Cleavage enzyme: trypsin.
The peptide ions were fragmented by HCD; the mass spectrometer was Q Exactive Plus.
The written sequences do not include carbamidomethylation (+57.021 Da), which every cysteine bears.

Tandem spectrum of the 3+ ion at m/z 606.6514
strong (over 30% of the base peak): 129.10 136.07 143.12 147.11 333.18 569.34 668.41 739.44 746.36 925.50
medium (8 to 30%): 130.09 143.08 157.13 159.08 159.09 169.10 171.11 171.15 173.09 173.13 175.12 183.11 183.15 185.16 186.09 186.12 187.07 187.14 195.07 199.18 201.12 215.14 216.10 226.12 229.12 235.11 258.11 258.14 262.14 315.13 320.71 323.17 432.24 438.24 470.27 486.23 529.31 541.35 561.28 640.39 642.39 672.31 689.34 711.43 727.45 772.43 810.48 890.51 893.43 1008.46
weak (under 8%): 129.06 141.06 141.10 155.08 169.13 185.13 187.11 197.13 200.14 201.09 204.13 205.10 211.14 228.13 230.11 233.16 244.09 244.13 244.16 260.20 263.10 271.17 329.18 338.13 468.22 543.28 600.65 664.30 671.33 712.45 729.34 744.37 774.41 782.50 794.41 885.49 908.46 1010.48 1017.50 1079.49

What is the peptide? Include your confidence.
VVRDVVAADFGQEVADK (prob. 99%)

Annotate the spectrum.
129.10 y1-H2O, 130.09 y1-NH3, 143.08 internal AA, 143.12 internal VA-CO, 147.11 y1, 159.08 internal AD-CO, 171.11 internal VA, 171.15 a2, 186.09 internal GQ, 187.07 internal AD, 201.12 internal EV-CO, 205.10 internal FG, 229.12 internal EV, 230.11 internal QE-CO, 235.11 internal DF-CO, 244.13 y2-H2O, 258.11 internal QE, 262.14 y2, 263.10 internal DF, 315.13 internal GQE, 333.18 y3, 432.24 y4, 470.27 b4, 543.28 y5-H2O, 561.28 y5, 569.34 b5, 600.65 prec-H2O(3+), 668.41 b6, 671.33 y6-H2O, 672.31 y6-NH3, 689.34 y6, 729.34 y7-NH3, 739.44 b7, 746.36 y7, 810.48 b8, 893.43 y8, 925.50 b9, 1008.46 y9, 1079.49 y10

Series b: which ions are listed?
b4, b5, b6, b7, b8 and b9.

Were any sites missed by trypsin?
After R3; 1 in total.